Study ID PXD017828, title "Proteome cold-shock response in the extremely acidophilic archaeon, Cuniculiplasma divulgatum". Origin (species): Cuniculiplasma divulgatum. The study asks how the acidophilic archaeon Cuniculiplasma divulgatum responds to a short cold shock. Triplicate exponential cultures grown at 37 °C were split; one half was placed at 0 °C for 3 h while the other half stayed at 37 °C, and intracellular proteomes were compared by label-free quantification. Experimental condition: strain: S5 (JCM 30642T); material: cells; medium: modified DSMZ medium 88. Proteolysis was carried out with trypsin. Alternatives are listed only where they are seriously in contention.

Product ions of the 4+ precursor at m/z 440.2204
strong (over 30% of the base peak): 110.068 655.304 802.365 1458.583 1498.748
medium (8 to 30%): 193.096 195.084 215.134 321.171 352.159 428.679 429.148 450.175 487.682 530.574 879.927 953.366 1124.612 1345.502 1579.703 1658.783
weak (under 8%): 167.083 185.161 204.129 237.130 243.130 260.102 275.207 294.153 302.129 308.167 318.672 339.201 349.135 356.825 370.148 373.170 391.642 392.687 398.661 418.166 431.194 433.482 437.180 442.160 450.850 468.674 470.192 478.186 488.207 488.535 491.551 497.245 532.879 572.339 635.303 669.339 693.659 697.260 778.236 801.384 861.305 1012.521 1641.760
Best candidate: VC[Carbamidomethyl]PTHMDDLAETLKK, probability 0.60
Neutral mass: 1756.852 Da
Fragment matches:
m/z 275.207: y2
m/z 1498.748: y13
m/z 1658.783: y14
m/z 260.102: b2
m/z 1641.760: y14-NH3